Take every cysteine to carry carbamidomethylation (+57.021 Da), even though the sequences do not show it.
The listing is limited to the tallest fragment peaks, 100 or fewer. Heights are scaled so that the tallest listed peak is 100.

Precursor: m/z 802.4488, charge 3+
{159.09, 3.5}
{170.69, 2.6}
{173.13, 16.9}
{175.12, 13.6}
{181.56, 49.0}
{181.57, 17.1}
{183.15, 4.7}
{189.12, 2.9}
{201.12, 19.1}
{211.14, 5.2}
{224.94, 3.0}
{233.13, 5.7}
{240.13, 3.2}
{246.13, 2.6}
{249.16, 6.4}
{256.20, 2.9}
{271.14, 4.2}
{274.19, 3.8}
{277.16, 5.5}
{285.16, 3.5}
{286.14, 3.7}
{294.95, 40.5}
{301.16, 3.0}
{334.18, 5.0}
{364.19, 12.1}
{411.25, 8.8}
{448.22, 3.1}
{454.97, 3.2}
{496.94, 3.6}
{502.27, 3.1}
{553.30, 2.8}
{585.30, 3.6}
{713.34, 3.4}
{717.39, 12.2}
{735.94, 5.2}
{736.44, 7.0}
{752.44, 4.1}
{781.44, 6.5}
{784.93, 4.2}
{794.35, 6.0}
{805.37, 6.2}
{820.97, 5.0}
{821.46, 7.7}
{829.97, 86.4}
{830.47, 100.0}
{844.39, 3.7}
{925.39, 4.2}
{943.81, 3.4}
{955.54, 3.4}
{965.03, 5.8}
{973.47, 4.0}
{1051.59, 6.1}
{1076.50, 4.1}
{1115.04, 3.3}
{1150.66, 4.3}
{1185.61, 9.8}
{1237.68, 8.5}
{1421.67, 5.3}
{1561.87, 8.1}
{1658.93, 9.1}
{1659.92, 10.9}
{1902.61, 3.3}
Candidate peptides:
* TVYLGNVPPNLSVK[Acetyl]ELLDHVR (firm, 99%)
Mods: acetylation on K14
Theoretical neutral mass: 2404.3114 Da
Protein match: RNA-binding protein MRN1 (MRN1, Q08925)
Residues: 202-222
Organism: Saccharomyces cerevisiae
Measured neutral mass: 2404.325 Da
Annotation: 173.13 [a2], 175.12 [y1], 201.12 [b2], 271.14 [int. GNV], 274.19 [y2], 285.16 [int. LGN], 334.18 [int. YLG], 364.19 [b3], 411.25 [y3], 448.22 [int. YLGN], 752.44 [y6], 781.44 [y13++], 820.97 [y14-H2O++], 821.46 [y14-NH3++], 829.97 [y14++], 830.47 [y14++ iso1], 965.03 [y17++], 1051.59 [y8], 1150.66 [y9], 1237.68 [y10], 1561.87 [y13], 1658.93 [y14], 1659.92 [y14 iso1]

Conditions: Organism of origin: Saccharomyces cerevisiae. Sample conditions: material: cells; medium: medium lacking leucine and uracil. Protease used: trypsin. Recorded with HCD fragmentation (instrument: Orbitrap Eclipse).